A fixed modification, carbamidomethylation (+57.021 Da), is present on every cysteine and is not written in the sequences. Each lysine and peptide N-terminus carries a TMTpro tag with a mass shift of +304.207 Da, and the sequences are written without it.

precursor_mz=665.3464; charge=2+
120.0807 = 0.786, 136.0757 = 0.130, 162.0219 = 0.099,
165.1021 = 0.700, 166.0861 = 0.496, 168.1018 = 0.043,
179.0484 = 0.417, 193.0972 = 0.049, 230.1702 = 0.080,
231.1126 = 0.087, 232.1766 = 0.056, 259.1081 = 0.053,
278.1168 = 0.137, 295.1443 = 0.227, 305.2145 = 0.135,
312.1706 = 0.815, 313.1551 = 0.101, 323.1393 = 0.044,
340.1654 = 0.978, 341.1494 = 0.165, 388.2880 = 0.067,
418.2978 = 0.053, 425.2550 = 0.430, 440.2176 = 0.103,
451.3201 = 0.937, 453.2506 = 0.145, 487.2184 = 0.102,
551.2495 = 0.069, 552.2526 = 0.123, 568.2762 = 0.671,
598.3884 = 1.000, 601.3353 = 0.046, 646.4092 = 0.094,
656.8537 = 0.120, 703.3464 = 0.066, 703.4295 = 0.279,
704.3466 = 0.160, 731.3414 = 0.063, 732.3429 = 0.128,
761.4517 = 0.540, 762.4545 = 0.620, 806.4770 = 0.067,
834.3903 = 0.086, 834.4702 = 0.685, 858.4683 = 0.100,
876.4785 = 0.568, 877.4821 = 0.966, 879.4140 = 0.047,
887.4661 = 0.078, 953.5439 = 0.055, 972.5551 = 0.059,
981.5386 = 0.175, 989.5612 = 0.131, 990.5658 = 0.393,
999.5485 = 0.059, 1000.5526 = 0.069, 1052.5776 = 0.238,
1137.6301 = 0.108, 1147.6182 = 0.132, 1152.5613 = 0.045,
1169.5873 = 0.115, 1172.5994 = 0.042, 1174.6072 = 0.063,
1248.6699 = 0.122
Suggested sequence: ILDGMFAVC
Confidence: 99%
Lower-ranked matches: none found
Calculated mass: 1328.6793 Da; Precursor mass error: -0.8 ppm; Backbone bonds with an ion: 7 of 8; Residues whose order the peaks leave open: L2-D3
Ion assignments: immonium F = 120.0807, y1 = 179.0484, y2 = 278.1168, tag ion = 305.2145, b1 = 418.2978, b3 = 646.4092, b4 = 703.4295, a5 = 806.4770, b5 = 834.4702, a6 = 953.5439, b6 = 981.5386, b7 = 1052.5776

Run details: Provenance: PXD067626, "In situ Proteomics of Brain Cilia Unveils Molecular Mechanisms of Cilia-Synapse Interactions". Source organism: Mus musculus. Recorded for this sample: extract: streptavidin-enriched biotinylated proteins; fraction: fraction 8. Proteins were cut into peptides with trypsin. Dissociation method: HCD.